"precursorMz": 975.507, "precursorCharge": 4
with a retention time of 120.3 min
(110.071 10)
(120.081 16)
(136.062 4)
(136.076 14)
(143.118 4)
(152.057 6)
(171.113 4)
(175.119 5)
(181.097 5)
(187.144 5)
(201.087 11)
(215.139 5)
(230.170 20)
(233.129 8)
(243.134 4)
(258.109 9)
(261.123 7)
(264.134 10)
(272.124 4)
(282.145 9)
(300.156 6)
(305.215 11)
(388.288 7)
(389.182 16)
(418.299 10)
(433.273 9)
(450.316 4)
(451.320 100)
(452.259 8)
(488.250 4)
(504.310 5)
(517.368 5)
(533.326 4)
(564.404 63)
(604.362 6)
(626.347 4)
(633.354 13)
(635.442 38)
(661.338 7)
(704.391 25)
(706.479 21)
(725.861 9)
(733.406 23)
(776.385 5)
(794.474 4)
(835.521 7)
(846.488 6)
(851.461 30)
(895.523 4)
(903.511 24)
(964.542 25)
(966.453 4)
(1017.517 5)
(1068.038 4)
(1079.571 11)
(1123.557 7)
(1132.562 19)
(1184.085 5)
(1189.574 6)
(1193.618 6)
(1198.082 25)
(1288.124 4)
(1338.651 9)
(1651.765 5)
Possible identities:
- (+304.21)-QAEAFLN(+0.98)NQEYVLAHTEMPTTLEGAEAAIK(+304.21) (0.95)
Modified residues: a TMTpro tag on the N-terminus, deamidation on N7 and a TMTpro tag on K30
Elemental formula: C160[13C]14H274N38[15N]4O56S
Calculated monoisotopic mass: 3897.9956 Da
Explained intensity: 69%
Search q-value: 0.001
Observed mass: 3897.999 Da
Peak assignments:
(110.071 10) <immonium H>
(120.081 16) <immonium F>
(136.062 4) <?>
(136.076 14) <immonium Y>
(143.118 4) <?>
(152.057 6) <?>
(171.113 4) <?>
(175.119 5) <?>
(181.097 5) <?>
(187.144 5) <internal-TL-CO>
(201.087 11) <internal-AE>
(215.139 5) <internal-TL>
(230.170 20) <?>
(233.129 8) <?>
(243.134 4) <internal-LE>
(258.109 9) <internal-QE>
(261.123 7) <?>
(264.134 10) <?>
(272.124 4) <internal-AEA>
(282.145 9) <internal-PTT-H2O>
(300.156 6) <internal-PTT>
(305.215 11) <tag ion>
(388.288 7) <?>
(389.182 16) <?>
(418.299 10) <?>
(433.273 9) <b1>
(450.316 4) <?>
(451.320 100) <y1>
(452.259 8) <?>
(488.250 4) <?>
(504.310 5) <b2>
(517.368 5) <?>
(533.326 4) <?>
(564.404 63) <y2>
(604.362 6) <?>
(626.347 4) <?>
(633.354 13) <b3>
(635.442 38) <y3>
(661.338 7) <?>
(704.391 25) <b4>
(706.479 21) <y4>
(725.861 9) <?>
(733.406 23) <?>
(776.385 5) <?>
(794.474 4) <?>
(835.521 7) <y5>
(846.488 6) <?>
(851.461 30) <b5>
(895.523 4) <?>
(903.511 24) <?>
(964.542 25) <b6>
(966.453 4) <?>
(1017.517 5) <b15++>
(1068.038 4) <b16++>
(1079.571 11) <b7>
(1123.557 7) <b17-H2O++>
(1132.562 19) <b17++>
(1184.085 5) <?>
(1189.574 6) <b18-NH3++>
(1193.618 6) <b8>
(1198.082 25) <b18++>
(1288.124 4) <b20-H2O++>
(1338.651 9) <b21-H2O++>
(1651.765 5) <?>

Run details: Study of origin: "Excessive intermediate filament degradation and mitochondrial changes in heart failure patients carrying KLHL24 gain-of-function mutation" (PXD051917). Sample organism: Homo sapiens. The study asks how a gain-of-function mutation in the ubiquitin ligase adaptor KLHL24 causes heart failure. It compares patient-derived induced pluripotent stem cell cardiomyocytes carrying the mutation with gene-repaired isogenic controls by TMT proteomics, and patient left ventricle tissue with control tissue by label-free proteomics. Proteolytic enzyme: trypsin. The instrument in this experiment was Orbitrap Exploris 480; ions were fragmented by HCD.